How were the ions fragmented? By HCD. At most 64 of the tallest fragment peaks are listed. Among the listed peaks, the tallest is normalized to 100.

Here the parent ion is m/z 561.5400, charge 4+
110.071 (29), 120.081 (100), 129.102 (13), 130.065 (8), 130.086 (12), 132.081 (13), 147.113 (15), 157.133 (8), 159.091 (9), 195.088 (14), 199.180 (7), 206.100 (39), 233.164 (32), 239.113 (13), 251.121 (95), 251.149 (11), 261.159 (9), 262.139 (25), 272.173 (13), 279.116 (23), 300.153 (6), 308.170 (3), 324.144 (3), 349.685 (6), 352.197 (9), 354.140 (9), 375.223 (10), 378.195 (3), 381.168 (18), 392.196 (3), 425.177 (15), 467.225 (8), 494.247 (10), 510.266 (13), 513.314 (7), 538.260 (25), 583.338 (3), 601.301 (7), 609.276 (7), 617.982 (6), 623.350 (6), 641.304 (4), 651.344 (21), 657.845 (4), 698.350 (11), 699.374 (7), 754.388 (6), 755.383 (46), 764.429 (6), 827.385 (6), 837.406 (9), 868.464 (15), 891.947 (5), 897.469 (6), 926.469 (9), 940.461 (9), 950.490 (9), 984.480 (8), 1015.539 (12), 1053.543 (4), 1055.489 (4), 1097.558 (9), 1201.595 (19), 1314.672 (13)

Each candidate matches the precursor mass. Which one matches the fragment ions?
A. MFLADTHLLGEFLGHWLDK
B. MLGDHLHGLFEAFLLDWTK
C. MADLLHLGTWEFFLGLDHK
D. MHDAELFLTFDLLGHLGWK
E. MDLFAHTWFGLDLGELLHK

A
Ion matches (b and y): 16 for A, 1 for B, 1 for C, 1 for D and 1 for E.

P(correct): 99%
Assigned peaks:
mz,ion
110.071,H immonium
120.081,F immonium
129.102,y_1-H2O
130.086,y_1-NH3
147.113,y_1
159.091,W immonium
195.088,internal GH
233.164,internal FL-CO
239.113,internal TH
251.121,a_2
251.149,internal HL
261.159,internal FL
262.139,y_2
279.116,b_2
300.153,internal LAD
308.170,internal LGH
324.144,internal HW
349.685,y_5^2
352.197,internal THL
354.140,internal DTH
375.223,y_3
378.195,y_6^2
381.168,internal GHW
392.196,b_3
425.177,internal ADTH
467.225,internal DTHL
494.247,internal LGHW
601.301,y_10^2
617.982,y_16^3
657.845,y_11^2
755.383,y_6
868.464,y_7
926.469,y_16^2
1015.539,y_8
1201.595,y_10
1314.672,y_11